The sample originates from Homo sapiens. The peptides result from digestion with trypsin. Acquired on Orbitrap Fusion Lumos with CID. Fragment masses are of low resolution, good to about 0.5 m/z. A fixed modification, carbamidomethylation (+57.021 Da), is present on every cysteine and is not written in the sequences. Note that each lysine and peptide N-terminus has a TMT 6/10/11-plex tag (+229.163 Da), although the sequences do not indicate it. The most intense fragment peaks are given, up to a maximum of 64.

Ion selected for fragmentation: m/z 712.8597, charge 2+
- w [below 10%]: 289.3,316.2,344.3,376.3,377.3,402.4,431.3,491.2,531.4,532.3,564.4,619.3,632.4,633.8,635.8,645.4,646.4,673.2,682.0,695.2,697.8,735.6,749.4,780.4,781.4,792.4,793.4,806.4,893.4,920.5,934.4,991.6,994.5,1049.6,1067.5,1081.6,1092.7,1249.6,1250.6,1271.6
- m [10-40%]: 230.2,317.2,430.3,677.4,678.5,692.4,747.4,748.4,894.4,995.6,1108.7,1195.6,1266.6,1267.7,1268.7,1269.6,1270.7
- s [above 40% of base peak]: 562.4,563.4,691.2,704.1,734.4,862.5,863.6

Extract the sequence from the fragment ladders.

The precursor ion at m/z 712.8597 carries charge 2+, so its neutral mass is 1423.705 Da.

y ions in order from the C-terminus, measured from water plus a proton (19.018):
y? 691.2: +672.2 = an unread stretch
y? 806.4: +115.2 = D
y? 934.4: +128.0 = Q
y? 1081.6: +147.2 = F
Intact peptide (MH+) less the final y ion: 343.1 = N with the terminal +229.16

Stepping through the b ions from the N-terminus, beginning from a proton (1.007):
b1 344.3: +343.3 = N with the terminal +229.16
b2 491.2: +146.9 = F
b3 619.3: +128.1 = Q
b4 734.4: +115.1 = D
b5 920.5: +186.1 = W
b6 991.6: +71.1 = A
b? 1250.6: +259.0 = tentatively C(+57.02) + V, or M + Q, order unknown
(MH+ - H2O) less the final b ion: 156.1 = R

So far the sequence reads NFQDWA[gap 259.0]R, with masses in place of the unread parts.

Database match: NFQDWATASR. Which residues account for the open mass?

259.0: TAS, 259.117 by calculation
Total: 1423.705 Da calculated, 1423.705 Da from the precursor.

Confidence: 0.99
Interpreted peaks: b(1) at 344.3, b(2) at 491.2, b(3) at 619.3, y(6)-H2O at 673.2, y(6) at 691.2, y(6) isotope at 692.4, prec-H2O 2+ at 704.1, b(4) at 734.4, b(4) isotope at 735.6, y(7) at 806.4, b(5) at 920.5, y(8) at 934.4, b(6) at 991.6, y(9) at 1081.6, b(9) at 1250.6